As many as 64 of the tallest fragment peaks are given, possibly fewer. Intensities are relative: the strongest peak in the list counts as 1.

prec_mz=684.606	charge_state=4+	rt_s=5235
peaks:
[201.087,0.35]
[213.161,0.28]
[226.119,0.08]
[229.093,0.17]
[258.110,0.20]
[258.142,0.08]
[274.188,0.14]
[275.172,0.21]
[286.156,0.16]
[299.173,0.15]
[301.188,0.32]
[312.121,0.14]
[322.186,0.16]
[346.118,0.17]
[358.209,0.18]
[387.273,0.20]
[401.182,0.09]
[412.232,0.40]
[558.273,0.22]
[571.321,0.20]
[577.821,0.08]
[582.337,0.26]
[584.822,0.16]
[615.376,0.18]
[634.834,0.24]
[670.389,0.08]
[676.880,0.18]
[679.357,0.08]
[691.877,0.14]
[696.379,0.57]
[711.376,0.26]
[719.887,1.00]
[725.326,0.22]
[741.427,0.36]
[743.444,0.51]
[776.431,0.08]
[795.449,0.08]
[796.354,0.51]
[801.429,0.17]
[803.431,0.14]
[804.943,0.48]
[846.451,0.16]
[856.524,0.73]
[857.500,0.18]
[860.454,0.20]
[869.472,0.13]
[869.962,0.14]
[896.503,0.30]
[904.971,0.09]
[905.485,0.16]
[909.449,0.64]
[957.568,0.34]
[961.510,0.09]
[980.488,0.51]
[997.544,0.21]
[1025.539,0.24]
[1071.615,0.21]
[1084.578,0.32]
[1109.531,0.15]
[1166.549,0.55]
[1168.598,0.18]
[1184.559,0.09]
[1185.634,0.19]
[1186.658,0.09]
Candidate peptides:
1. EAEYLHALAEGLGLDKETVNGIHQK (very strong, 99%)
Formula: C120H191N33O40
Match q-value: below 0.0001
From protein: Tellurite resistance TerB family protein (Pden_0733, A1B001)
Residues whose order the peaks leave open: E1-A2, E3-E10, G13-L14, D15-K16, G21-I22, Q24-K25
Fragment annotation: 201.087: b2 | 258.110: int AEG | 258.142: y2-NH3 | 275.172: y2 | 312.121: b3-H2O | 322.186: int LHA | 412.232: y3 | 582.337: y5 | 634.834: y11^2+ | 679.357: y6-NH3 | 696.379: y6 | 711.376: y13-NH3^2+ | 719.887: y13^2+ | 725.326: b6-H2O | 776.431: y14^2+ | 795.449: y7 | 804.943: y15^2+ | 860.454: y16-H2O^2+ | 896.503: y8 | 909.449: b8-H2O | 980.488: b9-H2O | 1025.539: y9 | 1109.531: b10-H2O | 1166.549: b11-H2O | 1184.559: b11

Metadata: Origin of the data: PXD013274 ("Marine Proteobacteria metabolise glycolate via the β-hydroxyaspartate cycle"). Sample source (organism): Paracoccus denitrificans PD1222. The sample: strain: PD1222; material: cells; time: mid-exponential phase; extract: SDS lysate, tryptic peptides (SP3). Enzymatic digestion was performed using trypsin. Measurements were performed with Q Exactive as the instrument.